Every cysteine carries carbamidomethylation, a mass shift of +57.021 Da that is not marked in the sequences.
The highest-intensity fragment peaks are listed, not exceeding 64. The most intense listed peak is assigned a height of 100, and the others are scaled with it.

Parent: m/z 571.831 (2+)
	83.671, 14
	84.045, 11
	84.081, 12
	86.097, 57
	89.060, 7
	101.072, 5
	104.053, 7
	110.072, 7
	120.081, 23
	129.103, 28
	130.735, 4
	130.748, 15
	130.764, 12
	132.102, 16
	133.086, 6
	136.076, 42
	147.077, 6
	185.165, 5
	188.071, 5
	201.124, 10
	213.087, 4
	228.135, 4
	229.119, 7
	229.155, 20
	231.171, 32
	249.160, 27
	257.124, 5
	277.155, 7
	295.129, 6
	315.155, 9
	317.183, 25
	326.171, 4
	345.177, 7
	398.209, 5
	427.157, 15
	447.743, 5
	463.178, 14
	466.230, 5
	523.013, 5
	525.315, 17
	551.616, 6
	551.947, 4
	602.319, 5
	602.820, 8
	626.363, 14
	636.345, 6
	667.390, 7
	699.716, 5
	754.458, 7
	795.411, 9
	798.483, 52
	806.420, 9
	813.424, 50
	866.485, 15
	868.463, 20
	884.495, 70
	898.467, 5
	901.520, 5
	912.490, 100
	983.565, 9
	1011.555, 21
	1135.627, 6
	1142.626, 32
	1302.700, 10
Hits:
1. SSGLPRNTVVL [90%]
Bond coverage: 4 of 10
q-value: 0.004
From protein: Stomatin-like protein 2, mitochondrial (STOML2, Q9UJZ1)
Residues: 29-39
Order taken from the database: S1-L4, P5-T8
Peak annotations:
132.102  y_1
231.171  y_2
798.483  y_7
345.177  b_4
813.424  b_8
912.490  b_9
1011.555  b_10
795.411  b_8-H2O
398.209  b_8-H2O++
447.743  b_9-H2O++
147.077  a_2
317.183  a_4
884.495  a_9
983.565  a_10
667.390  PRNTVV internal
86.097  imm. L/I

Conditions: The sample was obtained from Homo sapiens. Sample conditions: strain: Fibro-iPSC; material: cells; treatment: untreated; extract: MHC class I immunoprecipitation (W6/32). The peptides went into the measurement without being digested by a protease. MS/MS acquired on Q Exactive HF.